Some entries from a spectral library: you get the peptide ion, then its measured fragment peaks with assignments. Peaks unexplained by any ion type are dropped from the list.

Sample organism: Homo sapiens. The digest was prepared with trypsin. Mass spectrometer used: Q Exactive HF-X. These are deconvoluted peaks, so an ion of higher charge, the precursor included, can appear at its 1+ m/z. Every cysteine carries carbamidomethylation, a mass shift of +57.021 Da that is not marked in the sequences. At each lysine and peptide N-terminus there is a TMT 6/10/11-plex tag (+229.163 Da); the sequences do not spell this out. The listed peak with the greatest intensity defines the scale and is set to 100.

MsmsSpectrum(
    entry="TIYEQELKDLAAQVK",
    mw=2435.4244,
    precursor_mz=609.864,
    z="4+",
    m_z=np.array([101.0709, 102.0549, 115.0865, 136.0757, 143.0816, 200.1029, 201.1232, 229.1183, 230.1699, 240.0978, 258.1085, 271.1406, 293.1132, 300.1552, 303.2234, 331.2173, 376.2755, 416.3072, 444.3023, 471.3506, 473.2926, 475.3445, 579.3712, 585.3932, 586.3768, 600.3932, 603.4034, 607.3661, 674.4405, 699.4608, 708.4144, 715.4200, 728.4524, 736.4087, 745.4789, 780.9383, 836.4751, 864.4677, 973.5900, 976.4891, 993.5098, 1313.8202, 1330.8475, 1426.9041, 1435.8596, 1443.9318, 1445.8466, 1463.8514, 1555.9521, 1561.8595, 1572.9753, 1578.8799, 1663.9675, 1691.9666, 1735.0093, 1744.9828, 1763.0009, 1834.0399, 1962.0917]),
    intensity=np.array([9.6, 13.8, 1.7, 23.6, 2.2, 7.3, 3.4, 3.0, 25.3, 5.3, 5.8, 1.4, 3.3, 1.9, 1.5, 9.1, 76.7, 3.8, 38.4, 2.0, 14.8, 57.1, 3.1, 11.6, 32.8, 2.8, 21.4, 45.9, 18.3, 2.2, 3.8, 13.2, 5.7, 42.2, 12.7, 3.3, 2.3, 14.0, 1.6, 1.4, 18.1, 7.7, 5.6, 1.8, 2.8, 6.0, 1.4, 12.6, 1.5, 9.1, 3.0, 100.0, 5.3, 20.8, 4.6, 1.7, 19.1, 8.5, 2.6]),
    label=["imm. Q", "imm. E", "internal-AA-28", "imm. Y", "internal-AA", "internal-AQ", "internal-DL-28", "internal-DL", "intact tag", "internal-EQ-18", "internal-EQ", "internal-AAQ", "internal-YE", "internal-DLA", "a1", "b1", "y1", "a2", "b2", "internal-LK", "internal-KD", "y2", "a3", "y3-18", "y3-17", "internal-ELK", "y3", "b3", "y4", "internal-LKDL", "a4", "internal-ELKD", "y5-17", "b4", "y5", "b9-18^2", "a5", "b5", "y7", "b6-17", "b6", "y8-17", "y8", "y9-17", "a8", "y9", "b8-18", "b8", "y10-17", "b9-17", "y10", "b9", "a10", "b10", "a11", "b11-18", "b11", "b12", "b13"]
)
How sure: secure, 99%

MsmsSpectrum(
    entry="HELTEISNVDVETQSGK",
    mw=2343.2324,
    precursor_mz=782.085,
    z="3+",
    m_z=np.array([101.0708, 102.0549, 110.0712, 183.1131, 186.1238, 187.1077, 197.1284, 201.1233, 202.0822, 203.1024, 212.1028, 213.0869, 214.1186, 215.1027, 215.1392, 229.1183, 230.1136, 230.1701, 231.0975, 301.1506, 315.1659, 329.1456, 339.2338, 344.1451, 344.1812, 367.2290, 376.2756, 416.1775, 433.2973, 467.7638, 468.2754, 496.2720, 502.3193, 520.3297, 581.3607, 609.3564, 630.3779, 631.3611, 648.3884, 692.3932, 710.4044, 731.4266, 749.4365, 811.4515, 821.4360, 839.4467, 860.4662, 878.4791, 924.5358, 934.5222, 952.5308, 959.5322, 977.5464, 1021.5523, 1039.5645, 1074.5679, 1075.5569, 1092.5743, 1125.6108, 1135.5930, 1153.6055, 1191.6407, 1234.6619, 1252.6738, 1350.6758, 1367.7015, 1466.7689]),
    intensity=np.array([2.0, 2.6, 2.1, 1.1, 3.5, 6.2, 1.3, 2.6, 10.7, 1.2, 1.2, 4.8, 4.5, 5.3, 1.1, 2.8, 4.9, 17.0, 4.3, 4.0, 1.9, 5.0, 1.9, 1.8, 1.2, 9.4, 11.7, 7.6, 41.3, 1.5, 1.5, 16.1, 2.4, 60.6, 3.2, 21.1, 5.4, 9.3, 21.1, 16.8, 21.6, 2.0, 30.8, 10.4, 23.7, 100.0, 6.8, 21.6, 11.3, 1.3, 36.4, 1.6, 6.6, 37.5, 23.4, 1.3, 1.8, 12.2, 2.2, 22.4, 25.8, 1.3, 1.7, 16.0, 12.1, 22.9, 1.1]),
    label=["imm. Q", "imm. E", "imm. H", "internal-IS-18", "internal-NV-28", "internal-VD-28", "internal-LT-18", "internal-IS", "internal-SN", "internal-TE-28", "internal-TQ-18", "internal-TE-18", "internal-NV", "internal-VD", "internal-LT", "internal-VE", "internal-TQ", "intact tag", "internal-TE", "internal-SNV", "internal-ISN", "internal-NVD", "a1", "internal-DVE", "internal-ELT", "b1", "y1", "internal-SNVD", "y2", "b6-18^2", "a2", "b2", "y3-18", "y3", "a3", "b3", "y4-18", "y4-17", "y4", "b4-18", "b4", "y5-18", "y5", "a5", "b5-18", "b5", "y6-18", "y6", "a6", "b6-18", "b6", "y7-18", "y7", "b7-18", "b7", "y8-18", "y8-17", "y8", "a8", "b8-18", "b8", "y9", "b9-18", "b9", "b10-17", "b10", "b11"]
)
How sure: secure, 99%